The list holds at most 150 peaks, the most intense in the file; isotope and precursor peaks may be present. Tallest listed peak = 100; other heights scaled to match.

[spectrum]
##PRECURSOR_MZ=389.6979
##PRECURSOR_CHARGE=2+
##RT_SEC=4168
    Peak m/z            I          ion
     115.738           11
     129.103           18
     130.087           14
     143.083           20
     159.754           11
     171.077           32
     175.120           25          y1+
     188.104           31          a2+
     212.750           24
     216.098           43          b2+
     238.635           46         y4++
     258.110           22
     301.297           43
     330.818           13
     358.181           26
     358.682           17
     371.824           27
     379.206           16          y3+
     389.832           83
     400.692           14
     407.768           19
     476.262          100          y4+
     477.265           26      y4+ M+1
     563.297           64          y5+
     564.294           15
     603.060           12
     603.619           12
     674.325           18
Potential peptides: {"NTSPGFR": "probable, 95%"}
Mods: none | Formula: C33H51N11O11 | Share of listed intensity explained: 44% | Bonds covered: 4 of 6 | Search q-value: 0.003 | Observed mass: 777.381 Da | Order taken from the database: N1-T2, G5-F6

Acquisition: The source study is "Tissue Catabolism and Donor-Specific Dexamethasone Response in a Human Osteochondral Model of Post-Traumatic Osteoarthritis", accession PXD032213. Source organism: Homo sapiens. Recorded for this sample: material: articular cartilage; clinical group: normal (Collins grade 0-1); treatment: no treatment; time: 21 days culture; medium: low-glucose phenol red-free DMEM. Cleaved with trypsin. Instrument = Q Exactive HF-X; fragmentation = HCD.